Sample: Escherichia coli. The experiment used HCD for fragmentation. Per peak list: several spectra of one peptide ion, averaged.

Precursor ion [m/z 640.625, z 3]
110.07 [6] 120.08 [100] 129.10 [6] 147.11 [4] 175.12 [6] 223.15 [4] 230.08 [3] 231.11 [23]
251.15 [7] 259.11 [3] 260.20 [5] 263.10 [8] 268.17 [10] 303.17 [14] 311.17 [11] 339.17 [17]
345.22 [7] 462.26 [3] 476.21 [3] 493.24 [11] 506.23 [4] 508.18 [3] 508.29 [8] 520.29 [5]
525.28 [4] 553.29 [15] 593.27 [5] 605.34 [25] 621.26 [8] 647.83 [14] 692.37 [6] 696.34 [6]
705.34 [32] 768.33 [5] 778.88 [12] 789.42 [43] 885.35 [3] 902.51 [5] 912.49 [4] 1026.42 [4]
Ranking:
1. NDIN(deam)HWQEC(cam)FISDLK	0.80
2. N(deam)DINHWQEC(cam)FISDLK	0.10
Protein match: Trehalose-6-phosphate synthase (otsA, P31677)
Annotated peaks (top candidate):
immonium H: 110.07
immonium F: 120.08
y1-H2O: 129.10
y1: 147.11
b2: 230.08
y2: 260.20
y4: 462.26